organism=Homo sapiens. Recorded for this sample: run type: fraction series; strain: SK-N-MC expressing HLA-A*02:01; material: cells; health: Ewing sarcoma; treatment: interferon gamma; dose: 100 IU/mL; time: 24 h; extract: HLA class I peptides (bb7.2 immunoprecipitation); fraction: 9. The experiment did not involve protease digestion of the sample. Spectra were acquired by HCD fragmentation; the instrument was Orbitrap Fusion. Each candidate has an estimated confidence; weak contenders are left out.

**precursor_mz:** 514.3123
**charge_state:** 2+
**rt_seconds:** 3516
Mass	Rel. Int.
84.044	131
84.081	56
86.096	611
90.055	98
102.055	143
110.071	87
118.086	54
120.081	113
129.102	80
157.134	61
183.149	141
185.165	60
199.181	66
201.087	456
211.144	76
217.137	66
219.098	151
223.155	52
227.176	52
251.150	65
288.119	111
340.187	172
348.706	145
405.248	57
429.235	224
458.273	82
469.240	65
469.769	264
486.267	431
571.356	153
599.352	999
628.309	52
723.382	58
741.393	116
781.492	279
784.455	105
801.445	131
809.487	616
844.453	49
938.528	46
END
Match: ILTRLPESV
Conf.: 40%
Other contenders: none close
Neutral mass: 1026.610 Da
Annotation: immonium E-H2O at 84.04, immonium L/I at 86.10, immonium E at 102.06, y1 at 118.09, a2 at 199.18, b2 at 227.18, y7 at 801.45
Further peaks fit a co-eluting peptide: RLSEIPIEA/2 at m/z 514.29, with y1 at 90.06, y2 at 219.10, y4 at 429.24, b4 at 486.27, b5 at 599.35, b7 at 809.49, b8 at 938.53